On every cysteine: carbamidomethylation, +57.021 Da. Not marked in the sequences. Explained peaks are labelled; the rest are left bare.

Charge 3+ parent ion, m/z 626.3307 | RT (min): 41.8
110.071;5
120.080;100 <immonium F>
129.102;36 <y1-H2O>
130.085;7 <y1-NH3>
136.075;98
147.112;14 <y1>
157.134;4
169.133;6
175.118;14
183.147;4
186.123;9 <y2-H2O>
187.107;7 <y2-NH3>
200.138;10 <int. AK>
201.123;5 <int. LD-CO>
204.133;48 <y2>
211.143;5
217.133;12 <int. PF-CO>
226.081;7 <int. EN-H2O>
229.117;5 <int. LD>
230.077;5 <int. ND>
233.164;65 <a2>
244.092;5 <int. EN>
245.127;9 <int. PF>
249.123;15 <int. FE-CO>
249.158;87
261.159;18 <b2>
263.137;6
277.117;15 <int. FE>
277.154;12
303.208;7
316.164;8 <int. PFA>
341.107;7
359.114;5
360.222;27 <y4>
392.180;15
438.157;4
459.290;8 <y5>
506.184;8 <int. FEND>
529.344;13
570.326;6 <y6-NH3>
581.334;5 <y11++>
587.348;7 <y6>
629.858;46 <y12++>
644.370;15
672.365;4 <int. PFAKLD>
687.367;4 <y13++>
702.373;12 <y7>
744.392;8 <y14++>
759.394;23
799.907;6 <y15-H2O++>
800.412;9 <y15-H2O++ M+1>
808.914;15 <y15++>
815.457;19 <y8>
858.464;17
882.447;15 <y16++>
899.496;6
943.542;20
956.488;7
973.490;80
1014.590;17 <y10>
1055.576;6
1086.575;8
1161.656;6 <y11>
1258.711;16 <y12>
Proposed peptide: IFENDPFAKLDQVGVGK (firm, 99%)
Formula: C86H133N21O26
Monoisotopic mass: 1875.9731 Da
Mass error: -1.5 ppm
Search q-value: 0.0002
Neutral mass: 1875.970 Da
Residues the ladder does not order: A8-K9, G14-V15

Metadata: Experimental condition: organism: human gut metagenome; material: feces (ex vivo cultured gut microbiota). The digesting enzyme was trypsin. Mass spectrometer Orbitrap Exploris 480, fragmentation HCD.